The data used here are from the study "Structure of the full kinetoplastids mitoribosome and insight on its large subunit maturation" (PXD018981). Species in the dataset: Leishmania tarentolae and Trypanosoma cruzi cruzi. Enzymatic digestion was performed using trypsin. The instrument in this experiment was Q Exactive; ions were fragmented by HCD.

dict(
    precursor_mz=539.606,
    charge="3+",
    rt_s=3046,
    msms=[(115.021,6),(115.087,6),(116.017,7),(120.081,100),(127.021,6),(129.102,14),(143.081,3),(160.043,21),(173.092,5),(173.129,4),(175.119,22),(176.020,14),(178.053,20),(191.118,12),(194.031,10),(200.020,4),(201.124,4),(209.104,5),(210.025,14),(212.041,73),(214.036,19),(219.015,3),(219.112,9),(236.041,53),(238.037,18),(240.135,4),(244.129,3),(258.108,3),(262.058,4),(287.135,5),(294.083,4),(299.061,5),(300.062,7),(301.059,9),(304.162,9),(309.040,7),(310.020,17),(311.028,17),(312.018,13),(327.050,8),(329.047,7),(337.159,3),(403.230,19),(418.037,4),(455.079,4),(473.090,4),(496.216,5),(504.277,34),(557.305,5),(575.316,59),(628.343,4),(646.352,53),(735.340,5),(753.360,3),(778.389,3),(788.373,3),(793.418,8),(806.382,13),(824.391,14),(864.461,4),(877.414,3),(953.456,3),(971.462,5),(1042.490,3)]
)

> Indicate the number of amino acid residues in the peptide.
It has 15 residues.

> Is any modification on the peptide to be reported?
No, none to report.

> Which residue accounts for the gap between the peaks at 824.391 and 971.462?
The residue matching the gap of 147.071 is phenylalanine (F), residue mass 147.068.

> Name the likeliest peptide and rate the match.
EKAHTGEAFAATVER (0.99)

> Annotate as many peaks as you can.
internal AA-CO 115.087; immonium F 120.081; internal AA 143.081; internal AT 173.092; internal TV-CO 173.129; y1 175.119; internal AF-CO 191.118; internal TV 201.124; internal AH 209.104; internal AF 219.112; b2-H2O 240.135; y4-NH3^2 244.129; internal GEA 258.108; y2-NH3 287.135; y2 304.162; y3 403.230; y4 504.277; y5-H2O 557.305; y5 575.316; y6-H2O 628.343; y6 646.352; b7-H2O 735.340; b7 753.360; y7 793.418; b8-H2O 806.382; b8 824.391; y8 864.461; b9-H2O 953.456; b9 971.462; b10 1042.490

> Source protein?
Uncharacterized protein (LtaPh_1500700, A0A640KBX9, Leishmania tarentolae), residues 209 to 223.